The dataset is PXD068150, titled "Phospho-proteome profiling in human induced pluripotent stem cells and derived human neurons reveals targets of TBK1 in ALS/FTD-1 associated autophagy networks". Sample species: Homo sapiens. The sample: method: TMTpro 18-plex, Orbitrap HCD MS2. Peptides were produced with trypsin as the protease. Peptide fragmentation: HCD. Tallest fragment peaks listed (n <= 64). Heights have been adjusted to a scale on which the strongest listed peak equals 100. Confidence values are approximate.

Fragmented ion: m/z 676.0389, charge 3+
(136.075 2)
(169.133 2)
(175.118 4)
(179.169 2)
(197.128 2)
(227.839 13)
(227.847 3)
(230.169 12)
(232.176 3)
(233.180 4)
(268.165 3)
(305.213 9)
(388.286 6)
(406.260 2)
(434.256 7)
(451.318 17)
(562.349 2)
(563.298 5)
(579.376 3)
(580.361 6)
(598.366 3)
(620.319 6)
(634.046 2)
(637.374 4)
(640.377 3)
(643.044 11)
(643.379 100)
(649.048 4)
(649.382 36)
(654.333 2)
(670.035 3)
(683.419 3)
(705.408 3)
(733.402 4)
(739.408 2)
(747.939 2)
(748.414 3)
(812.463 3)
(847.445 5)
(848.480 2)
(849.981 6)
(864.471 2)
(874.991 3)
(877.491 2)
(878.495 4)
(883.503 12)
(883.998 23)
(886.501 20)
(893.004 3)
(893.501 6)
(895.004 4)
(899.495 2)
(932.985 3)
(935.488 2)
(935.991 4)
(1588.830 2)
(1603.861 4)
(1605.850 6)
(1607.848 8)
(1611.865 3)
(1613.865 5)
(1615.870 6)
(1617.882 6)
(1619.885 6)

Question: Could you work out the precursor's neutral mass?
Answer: A neutral mass of 2025.095 Da follows from (m/z − 1.00728) × 3.

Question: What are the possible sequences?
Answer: (tmtpro)-EEGINK(tmtpro)S(ph)EK(tmtpro) (99%)

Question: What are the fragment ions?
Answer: 305.213 is whole tag, 406.260 is a1+, 434.256 is b1+, 451.318 is y1+, 562.349 is y2-H2O+, 563.298 is b2+, 580.361 is y2+, 598.366 is y5-H3PO4++, 620.319 is b3+, 640.377 is b6++, 643.379 is precursor-H3PO4+++, 649.382 is y3-H3PO4+, 670.035 is precursor-H2O+++, 683.419 is y7-H3PO4++, 705.408 is a4+, 733.402 is b4+, 739.408 is b8-H3PO4++, 747.939 is y8-H3PO4++, 847.445 is b5+